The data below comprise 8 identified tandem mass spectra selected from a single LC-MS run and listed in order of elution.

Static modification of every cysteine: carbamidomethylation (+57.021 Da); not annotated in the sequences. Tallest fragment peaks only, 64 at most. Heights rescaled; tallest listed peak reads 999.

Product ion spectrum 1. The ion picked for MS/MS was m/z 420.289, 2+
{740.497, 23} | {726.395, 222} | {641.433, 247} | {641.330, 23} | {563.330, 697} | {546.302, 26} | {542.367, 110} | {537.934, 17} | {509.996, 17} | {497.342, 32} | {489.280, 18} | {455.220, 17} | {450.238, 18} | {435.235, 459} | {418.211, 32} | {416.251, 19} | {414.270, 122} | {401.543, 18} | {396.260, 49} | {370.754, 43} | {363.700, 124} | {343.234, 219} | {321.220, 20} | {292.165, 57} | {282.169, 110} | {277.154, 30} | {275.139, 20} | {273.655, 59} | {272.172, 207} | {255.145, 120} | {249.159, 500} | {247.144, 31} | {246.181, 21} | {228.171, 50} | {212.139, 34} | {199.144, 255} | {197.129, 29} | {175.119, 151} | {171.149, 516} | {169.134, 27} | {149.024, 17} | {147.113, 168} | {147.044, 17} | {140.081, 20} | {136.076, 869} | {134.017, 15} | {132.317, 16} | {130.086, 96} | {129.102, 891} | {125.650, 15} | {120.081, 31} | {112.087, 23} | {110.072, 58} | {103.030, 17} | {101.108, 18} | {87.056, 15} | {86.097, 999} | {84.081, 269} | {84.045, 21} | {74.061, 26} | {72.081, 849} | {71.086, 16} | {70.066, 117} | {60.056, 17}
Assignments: y1 +K = 147.113 | y2 +V = 246.181 | y3 +P = 343.234 | y4 +A = 414.270 | y5 +K = 542.367 | y6 +V = 641.433 | y6++ = 321.220 | y7 +V = 740.497 | y7++ = 370.754 | b2 +VV = 199.144 | b5 +VKA = 497.342 | y1-H2O = 129.102 | y1-NH3 = 130.086 | y2-H2O = 228.171 | y4-H2O = 396.260 | a2 = 171.149 | immonium P = 70.066 | immonium V = 72.081 | immonium K-NH3 = 84.081 | immonium K = 101.108
Candidate peptides:
#1 VVVKAPVK, probability 99%
Stretches of unproven order: none

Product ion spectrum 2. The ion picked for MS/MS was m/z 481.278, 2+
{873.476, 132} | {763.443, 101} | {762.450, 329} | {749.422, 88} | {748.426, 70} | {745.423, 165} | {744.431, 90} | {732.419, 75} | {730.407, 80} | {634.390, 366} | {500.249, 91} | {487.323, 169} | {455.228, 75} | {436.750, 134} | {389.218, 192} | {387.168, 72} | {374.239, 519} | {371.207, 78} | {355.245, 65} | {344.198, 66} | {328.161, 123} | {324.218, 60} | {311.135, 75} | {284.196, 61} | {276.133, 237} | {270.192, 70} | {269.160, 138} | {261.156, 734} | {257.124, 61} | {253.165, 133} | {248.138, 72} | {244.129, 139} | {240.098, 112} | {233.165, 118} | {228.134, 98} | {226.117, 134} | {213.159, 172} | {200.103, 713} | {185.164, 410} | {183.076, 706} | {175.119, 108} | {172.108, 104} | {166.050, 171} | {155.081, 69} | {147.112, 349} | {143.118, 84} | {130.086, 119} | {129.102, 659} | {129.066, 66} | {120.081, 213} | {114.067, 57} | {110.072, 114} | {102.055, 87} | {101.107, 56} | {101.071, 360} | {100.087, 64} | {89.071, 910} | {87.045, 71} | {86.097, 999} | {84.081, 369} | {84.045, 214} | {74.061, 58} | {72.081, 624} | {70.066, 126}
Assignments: y1 +K = 147.112 | y2 +N = 261.156 | y3 +I = 374.239 | y4 +I = 487.323 | y5 +F = 634.390 | y6 +Q = 762.450 | b2 +AQ = 200.103 | b3 +Q = 328.161 | y1-H2O = 129.102 | y1-NH3 = 130.086 | y2-NH3 = 244.129 | y6-NH3 = 745.423 | y7-NH3 = 873.476 | b2-NH3 = 183.076 | b3-NH3 = 311.135 | a2 = 172.108 | internal-IN = 228.134 | internal-QF-CO = 248.138 | internal-QQ = 257.124 | internal-QF = 276.133 | internal-QFI = 389.218 | immonium Q-NH3 = 84.045 | immonium K-NH3 = 84.081 | immonium L/I = 86.097 | immonium Q = 101.071 | immonium K = 101.107 | immonium F = 120.081
Candidate peptides:
#1 AQQFIINK, probability 99%
Stretches of unproven order: A1-Q2

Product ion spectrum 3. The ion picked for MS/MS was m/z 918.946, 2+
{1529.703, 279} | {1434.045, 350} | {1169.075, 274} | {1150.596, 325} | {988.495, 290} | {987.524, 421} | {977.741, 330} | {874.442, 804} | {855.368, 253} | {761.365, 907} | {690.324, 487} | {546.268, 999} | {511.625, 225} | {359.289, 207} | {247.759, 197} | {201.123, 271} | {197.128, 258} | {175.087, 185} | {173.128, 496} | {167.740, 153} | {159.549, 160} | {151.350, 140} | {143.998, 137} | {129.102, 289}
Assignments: y5 = 546.268 | y7 +GS = 690.324 | y8 +A = 761.365 | y9 +I = 874.442 | y10 +L = 987.524 | y11 +Y = 1150.596 | b2 +TV = 201.123 | y1-H2O = 129.102 | a2 = 173.128
Candidate peptides:
#1 TVGNDAEYLIAGSPGMNK, probability 90%
Stretches of unproven order: T1-V2, G3-E7, G12-S13, P14-K18

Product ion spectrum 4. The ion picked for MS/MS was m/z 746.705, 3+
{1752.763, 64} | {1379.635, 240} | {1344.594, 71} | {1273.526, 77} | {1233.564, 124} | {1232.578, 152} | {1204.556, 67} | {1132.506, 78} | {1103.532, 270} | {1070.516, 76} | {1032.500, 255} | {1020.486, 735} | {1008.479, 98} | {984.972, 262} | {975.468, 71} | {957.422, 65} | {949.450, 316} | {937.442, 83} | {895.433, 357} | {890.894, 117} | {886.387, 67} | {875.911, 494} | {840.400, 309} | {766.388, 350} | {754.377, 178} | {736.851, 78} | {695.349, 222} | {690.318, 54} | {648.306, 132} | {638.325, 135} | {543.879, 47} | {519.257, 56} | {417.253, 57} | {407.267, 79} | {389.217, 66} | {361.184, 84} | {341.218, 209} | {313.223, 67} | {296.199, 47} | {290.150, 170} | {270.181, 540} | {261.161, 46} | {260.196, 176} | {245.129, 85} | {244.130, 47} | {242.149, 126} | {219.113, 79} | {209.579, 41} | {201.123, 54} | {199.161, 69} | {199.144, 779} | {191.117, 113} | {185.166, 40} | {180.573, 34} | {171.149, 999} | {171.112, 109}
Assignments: y2 +LK = 260.196 | y3 +F = 407.267 | y5 +CA = 638.325 | y6 +G = 695.349 | y7 +A = 766.388 | y8 +E = 895.433 | y9 +H = 1032.500 | y10 +A = 1103.532 | y11 +E = 1232.578 | y12 +F = 1379.635 | y12++ = 690.318 | y13++ +K = 754.377 | y15++ +GD = 840.400 | y16++ +A = 875.911 | y17++ +F = 949.450 | y18++ +A = 984.972 | y19++ +A = 1020.486 | b2 +VV = 199.144 | b3 +A = 270.181 | b4 +A = 341.218 | b14++ = 736.851 | a2 = 171.149 | a4 = 313.223 | internal-VA = 171.112 | internal-AF-CO = 191.117 | internal-AF = 219.113 | internal-VAA = 242.149 | internal-DK = 244.130 | internal-FL = 261.161 | internal-AAF = 290.150 | internal-AAFA = 361.184 | internal-VAAF = 389.217
Candidate peptides:
#1 VVAAFAGDKFEAHEAGCAFLK, probability 99%
Stretches of unproven order: G7-D8, C17-A18, L20-K21

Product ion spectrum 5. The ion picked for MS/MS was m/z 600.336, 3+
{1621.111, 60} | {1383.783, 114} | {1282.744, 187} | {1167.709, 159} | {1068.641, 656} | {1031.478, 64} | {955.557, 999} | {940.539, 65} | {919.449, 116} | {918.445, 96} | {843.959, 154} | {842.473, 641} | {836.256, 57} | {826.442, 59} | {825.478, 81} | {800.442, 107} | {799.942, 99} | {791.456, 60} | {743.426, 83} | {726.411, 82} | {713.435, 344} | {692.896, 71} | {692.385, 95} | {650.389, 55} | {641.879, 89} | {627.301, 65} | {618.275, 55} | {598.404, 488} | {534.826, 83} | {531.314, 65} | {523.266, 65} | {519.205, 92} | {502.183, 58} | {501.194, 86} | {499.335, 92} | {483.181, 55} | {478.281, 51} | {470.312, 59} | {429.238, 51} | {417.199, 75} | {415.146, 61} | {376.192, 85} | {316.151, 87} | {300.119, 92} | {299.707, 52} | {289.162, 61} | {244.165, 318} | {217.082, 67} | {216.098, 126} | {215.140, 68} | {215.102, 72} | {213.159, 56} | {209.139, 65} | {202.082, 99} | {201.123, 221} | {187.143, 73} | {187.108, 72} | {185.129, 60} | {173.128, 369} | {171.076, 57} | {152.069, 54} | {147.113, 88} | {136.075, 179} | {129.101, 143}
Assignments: y1 +K = 147.113 | y2 +P = 244.165 | y4 +RV = 499.335 | y5 +V = 598.404 | y5++ = 299.707 | y6 +D = 713.435 | y7 +E = 842.473 | y8 +L = 955.557 | y8++ = 478.281 | y9 +I = 1068.641 | y9++ = 534.826 | y10 +V = 1167.709 | y11 +D = 1282.744 | y11++ = 641.879 | y12 +T = 1383.783 | y14++ +NT = 799.942 | b2 +LS = 201.123 | y1-H2O = 129.101 | a2 = 173.128 | internal-DV-CO = 187.108 | internal-SN = 202.082 | internal-VI = 213.159 | internal-DV = 215.102 | internal-NT = 216.098 | internal-TD = 217.082 | internal-TDV = 316.151 | internal-TTDV = 417.199 | internal-TDVI = 429.238 | y14++ M+1 = 800.442
Candidate peptides:
#1 LSNTTDVILEDVRVPK, probability 99%
Stretches of unproven order: L1-S2, N3-T4, R13-V14

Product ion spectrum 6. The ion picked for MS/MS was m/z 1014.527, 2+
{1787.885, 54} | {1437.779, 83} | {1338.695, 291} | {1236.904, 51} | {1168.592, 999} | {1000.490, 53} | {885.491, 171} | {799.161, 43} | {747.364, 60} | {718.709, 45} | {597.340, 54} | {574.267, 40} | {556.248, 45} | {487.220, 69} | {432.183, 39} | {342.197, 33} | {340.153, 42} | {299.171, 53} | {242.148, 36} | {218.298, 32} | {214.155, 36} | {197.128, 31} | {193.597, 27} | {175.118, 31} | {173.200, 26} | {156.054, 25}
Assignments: y1 +R = 175.118 | y9 = 1000.490 | y11 +PA = 1168.592 | y13 +GI = 1338.695 | y14 +V = 1437.779 | b2 +QI = 242.148 | b7 = 747.364 | b3-NH3 = 340.153 | b4-NH3 = 487.220 | a2 = 214.155
Candidate peptides:
#1 QIDFSVGIPADTPIAQAER, probability 90%
Stretches of unproven order: Q1-I2, D3-S5, P9-A10, D11-E18

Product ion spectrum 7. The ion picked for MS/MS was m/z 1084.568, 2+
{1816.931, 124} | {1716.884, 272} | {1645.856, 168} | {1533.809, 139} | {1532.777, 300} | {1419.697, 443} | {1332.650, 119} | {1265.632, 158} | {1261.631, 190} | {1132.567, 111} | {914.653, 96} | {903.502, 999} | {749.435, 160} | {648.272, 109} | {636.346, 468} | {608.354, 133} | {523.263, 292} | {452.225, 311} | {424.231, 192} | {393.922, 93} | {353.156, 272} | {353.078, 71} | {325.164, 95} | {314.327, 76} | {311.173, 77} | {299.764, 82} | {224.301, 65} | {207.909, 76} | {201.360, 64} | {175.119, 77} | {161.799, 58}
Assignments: y1 +R = 175.119 | y8 = 903.502 | y11 +GWD = 1261.631 | y12 +A = 1332.650 | y15 +LIS = 1645.856 | y16 +A = 1716.884 | b4 = 353.156 | b5 +V = 452.225 | b6 +A = 523.263 | b7 +L = 636.346 | b8 +I = 749.435 | b13 = 1265.632 | b15 +PG = 1419.697 | b16 +L = 1532.777 | a4 = 325.164 | a5 = 424.231 | a7 = 608.354
Candidate peptides:
#1 AGSHVALISAGWDPGLFSLNR, probability 99%
Stretches of unproven order: A1-H4, G11-D13, P14-G15, F17-N20

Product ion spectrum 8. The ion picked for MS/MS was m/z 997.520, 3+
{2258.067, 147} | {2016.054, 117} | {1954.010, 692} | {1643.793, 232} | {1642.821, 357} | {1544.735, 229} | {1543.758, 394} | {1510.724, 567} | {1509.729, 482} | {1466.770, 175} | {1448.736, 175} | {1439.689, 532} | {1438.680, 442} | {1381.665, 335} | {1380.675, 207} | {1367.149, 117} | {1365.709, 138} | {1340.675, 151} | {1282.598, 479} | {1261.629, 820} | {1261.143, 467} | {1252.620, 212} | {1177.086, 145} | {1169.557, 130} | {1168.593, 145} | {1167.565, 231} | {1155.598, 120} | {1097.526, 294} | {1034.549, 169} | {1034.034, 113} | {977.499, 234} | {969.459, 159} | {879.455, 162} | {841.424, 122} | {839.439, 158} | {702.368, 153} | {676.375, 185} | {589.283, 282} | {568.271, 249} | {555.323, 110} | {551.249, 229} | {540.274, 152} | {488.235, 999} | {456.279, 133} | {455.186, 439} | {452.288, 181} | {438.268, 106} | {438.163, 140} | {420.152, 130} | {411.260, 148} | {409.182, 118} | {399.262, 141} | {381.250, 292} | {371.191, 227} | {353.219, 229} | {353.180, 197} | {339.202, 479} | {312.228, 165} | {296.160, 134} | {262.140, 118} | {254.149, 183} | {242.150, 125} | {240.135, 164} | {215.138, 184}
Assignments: y2 +DK = 262.140 | y4 +PE = 488.235 | y5 +T = 589.283 | y6 +L = 702.368 | y10 = 1167.565 | y12 +NV = 1380.675 | y14 +VY = 1642.821 | y17++ +PTI = 977.499 | y18++ +L = 1034.034 | y21++ +GND = 1177.086 | y23++ +PA = 1261.143 | b3 +VVI = 312.228 | b4 +S = 399.262 | y23-NH3++ = 1252.620 | b4-H2O = 381.250 | b5-H2O = 452.288 | internal-APA = 240.135 | internal-PTIV = 411.260 | internal-PAGND = 455.186 | internal-PAGNDL = 568.271
Candidate peptides:
#1 VVISAPAGNDLPTIVYNVNHDVLTPEDK, probability 99%
Stretches of unproven order: V1-I3, P6-A7, G8-D10, P12-I14, V15-Y16, N17-V18, N19-V22, P25-E26, D27-K28

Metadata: Species listed for the study: Anaerostipes caccae and Pseudoramibacter alactolyticus. Sample details: material: cells; time: mid-exponential phase. Proteolysis was carried out with trypsin. Fragmentation by HCD; spectra measured on Q Exactive.